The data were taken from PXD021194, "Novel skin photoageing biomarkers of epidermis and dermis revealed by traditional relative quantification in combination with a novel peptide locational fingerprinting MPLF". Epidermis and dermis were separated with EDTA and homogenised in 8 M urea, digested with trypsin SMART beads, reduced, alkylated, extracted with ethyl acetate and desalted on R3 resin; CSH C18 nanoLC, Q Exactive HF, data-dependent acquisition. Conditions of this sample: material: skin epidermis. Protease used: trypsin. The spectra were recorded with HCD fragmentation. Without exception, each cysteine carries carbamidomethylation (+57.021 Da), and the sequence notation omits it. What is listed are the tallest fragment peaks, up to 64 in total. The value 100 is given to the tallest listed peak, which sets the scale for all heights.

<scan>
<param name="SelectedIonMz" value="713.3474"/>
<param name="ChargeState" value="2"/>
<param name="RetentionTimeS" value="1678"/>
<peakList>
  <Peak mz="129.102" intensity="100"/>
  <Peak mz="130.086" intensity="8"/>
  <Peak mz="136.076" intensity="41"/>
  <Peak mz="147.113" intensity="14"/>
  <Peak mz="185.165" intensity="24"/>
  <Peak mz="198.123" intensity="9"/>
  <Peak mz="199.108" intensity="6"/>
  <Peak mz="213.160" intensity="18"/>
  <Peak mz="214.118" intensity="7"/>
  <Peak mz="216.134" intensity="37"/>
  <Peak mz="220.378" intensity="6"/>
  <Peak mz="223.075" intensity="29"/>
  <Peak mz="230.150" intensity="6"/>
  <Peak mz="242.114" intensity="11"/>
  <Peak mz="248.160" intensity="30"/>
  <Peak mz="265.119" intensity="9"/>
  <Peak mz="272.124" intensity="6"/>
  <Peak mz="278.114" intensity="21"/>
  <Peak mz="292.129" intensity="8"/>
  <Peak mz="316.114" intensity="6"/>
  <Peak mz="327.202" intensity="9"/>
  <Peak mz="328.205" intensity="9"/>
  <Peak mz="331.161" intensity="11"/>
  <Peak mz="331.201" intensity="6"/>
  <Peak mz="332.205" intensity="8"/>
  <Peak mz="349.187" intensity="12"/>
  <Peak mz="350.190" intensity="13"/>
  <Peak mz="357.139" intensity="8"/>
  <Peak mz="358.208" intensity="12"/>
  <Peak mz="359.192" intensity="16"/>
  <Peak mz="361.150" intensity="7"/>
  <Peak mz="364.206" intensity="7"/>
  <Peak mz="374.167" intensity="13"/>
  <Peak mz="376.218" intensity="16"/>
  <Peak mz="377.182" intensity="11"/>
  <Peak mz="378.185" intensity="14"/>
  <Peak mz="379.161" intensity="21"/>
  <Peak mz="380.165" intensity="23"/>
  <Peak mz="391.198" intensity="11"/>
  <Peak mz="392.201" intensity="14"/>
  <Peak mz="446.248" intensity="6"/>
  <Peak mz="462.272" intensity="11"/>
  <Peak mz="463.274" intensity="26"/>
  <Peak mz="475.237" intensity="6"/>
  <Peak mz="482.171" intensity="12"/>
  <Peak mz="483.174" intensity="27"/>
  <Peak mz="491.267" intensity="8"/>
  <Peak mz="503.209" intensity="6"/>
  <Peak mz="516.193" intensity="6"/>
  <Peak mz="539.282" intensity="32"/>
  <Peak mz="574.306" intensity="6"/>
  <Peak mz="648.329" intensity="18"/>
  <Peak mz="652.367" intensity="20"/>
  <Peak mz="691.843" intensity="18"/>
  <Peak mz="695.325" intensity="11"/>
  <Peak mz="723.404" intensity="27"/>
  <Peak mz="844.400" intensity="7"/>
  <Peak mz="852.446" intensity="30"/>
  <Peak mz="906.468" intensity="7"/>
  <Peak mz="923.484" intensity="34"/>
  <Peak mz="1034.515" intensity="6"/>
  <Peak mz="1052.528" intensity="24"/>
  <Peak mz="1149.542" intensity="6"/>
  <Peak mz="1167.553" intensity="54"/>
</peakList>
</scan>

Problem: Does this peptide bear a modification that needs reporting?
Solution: Reportable modification: yes; carbamylation on the N-terminus.

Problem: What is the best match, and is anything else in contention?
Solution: (+43.01)-SKDEAEALYQTK, 85%

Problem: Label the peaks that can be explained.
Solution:
y(1) +K	147.113
y(2) +T	248.160
y(3) +Q	376.218
y(4) +Y	539.282
y(5) +L	652.367
y(6) +A	723.404
y(7) +E	852.446
y(8) +A	923.484
y(9) +E	1052.528
y(10) +D	1167.553
y(11)(2+) +K	648.329
b(3) +(+43.01)-SKD	374.167
b(4) +E	503.209
y(1)-18	129.102
y(1)-17	130.086
y(2)-18	230.150
y(3)-18	358.208
y(3)-17	359.192
y(9)-18	1034.515
y(10)-18	1149.542
b(2)-17	242.114
b(3)-17	357.139
internal-AEA	272.124
internal-YQ	292.129
internal-DEA	316.114
Imm-Y	136.076

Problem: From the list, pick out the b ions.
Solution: b3 and b4.

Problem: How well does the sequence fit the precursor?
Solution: A theoretical m/z of 713.3464 puts the error at +1.3 ppm.

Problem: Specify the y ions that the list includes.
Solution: y1, y2, y3, y4, y5, y6, y7, y8, y9, y10 and y11.